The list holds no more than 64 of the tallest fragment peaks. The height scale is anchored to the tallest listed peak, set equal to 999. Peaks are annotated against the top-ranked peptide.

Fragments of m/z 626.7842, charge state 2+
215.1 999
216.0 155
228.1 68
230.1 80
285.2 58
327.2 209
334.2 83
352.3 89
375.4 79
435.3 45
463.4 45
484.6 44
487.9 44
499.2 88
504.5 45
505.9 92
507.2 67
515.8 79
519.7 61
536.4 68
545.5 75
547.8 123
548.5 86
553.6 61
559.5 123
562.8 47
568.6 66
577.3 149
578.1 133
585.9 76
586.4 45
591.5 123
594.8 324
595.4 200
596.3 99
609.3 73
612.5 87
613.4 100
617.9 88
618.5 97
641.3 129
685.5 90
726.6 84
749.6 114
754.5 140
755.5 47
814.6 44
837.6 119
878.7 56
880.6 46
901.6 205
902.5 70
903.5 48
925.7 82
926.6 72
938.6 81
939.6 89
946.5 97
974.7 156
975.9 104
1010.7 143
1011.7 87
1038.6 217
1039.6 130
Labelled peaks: 215.1 (y2 +PV) | 352.3 (y3 +H) | 612.5 (y5 +LM[Oxidation]) | 749.6 (y6 +H) | 878.7 (y7 +E) | 591.5 (y10^2+ +SSE) | 375.4 (b4) | 641.3 (b6 +EH) | 754.5 (b7 +L) | 901.6 (b8 +M[Oxidation]) | 1038.6 (b9 +H) | 228.1 (b3-H2O) | 617.9 (prec-H2O^2+) | 755.5 (b7 13C) | 902.5 (b8 13C) | 1039.6 (b9 13C)
Likeliest peptide: ASSEEHLM[Oxidation]HPV (prob. 99%)
Mods: oxidation on M8
Mass error: -1.2 ppm
Intensity explained: 37%
Bonds covered: 7 of 10
Cleavage: one end was not made by the enzyme

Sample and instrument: The sample was obtained from Arabidopsis thaliana. Sample details: genotype: DCS4 overexpression (Flag tag); treatment: immunoprecipitation bait DCS4 (Flag tag). enzyme=trypsin. Instrument: Orbitrap Fusion, HCD. Fragment m/z values are accurate only to about 0.5.